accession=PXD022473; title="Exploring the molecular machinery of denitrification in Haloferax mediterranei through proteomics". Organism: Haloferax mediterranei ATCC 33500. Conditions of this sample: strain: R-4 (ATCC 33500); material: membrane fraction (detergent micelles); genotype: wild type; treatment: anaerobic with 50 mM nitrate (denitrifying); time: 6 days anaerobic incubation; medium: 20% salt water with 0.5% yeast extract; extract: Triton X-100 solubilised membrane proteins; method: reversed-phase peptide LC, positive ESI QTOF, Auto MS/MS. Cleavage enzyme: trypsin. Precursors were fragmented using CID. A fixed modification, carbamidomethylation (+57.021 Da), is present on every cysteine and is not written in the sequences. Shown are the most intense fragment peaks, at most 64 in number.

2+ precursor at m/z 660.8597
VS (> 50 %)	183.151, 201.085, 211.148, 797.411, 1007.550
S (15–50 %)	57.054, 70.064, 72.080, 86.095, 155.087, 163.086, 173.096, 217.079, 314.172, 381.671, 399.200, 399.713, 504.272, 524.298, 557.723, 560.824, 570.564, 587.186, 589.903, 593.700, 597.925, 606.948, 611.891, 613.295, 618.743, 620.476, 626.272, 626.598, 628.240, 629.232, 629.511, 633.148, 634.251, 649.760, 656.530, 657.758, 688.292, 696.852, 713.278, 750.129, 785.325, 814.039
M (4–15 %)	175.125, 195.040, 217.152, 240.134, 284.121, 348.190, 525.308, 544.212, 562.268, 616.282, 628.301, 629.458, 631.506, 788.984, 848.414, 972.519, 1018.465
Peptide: AEIPIPELPDAR
Conf.: 0.85
Close rivals: nothing close
Formula: C59H97N15O19 | Monoisotopic mass: 1319.7085 Da | Intensity explained: 30% | Bond coverage: 3 of 11 | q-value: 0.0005 | From protein: Aspartyl/glutamyl-tRNA(Asn/Gln) amidotransferase subunit B (gatB, I3R2B0) | Location: 311-322
Peak labels:
797.411 y7+
1007.550 y9+
504.272 y9++
560.824 y10++
201.085 b2+
314.172 b3+
524.298 b5+
284.121 internal PDA
70.064 immonium P
86.095 immonium L/I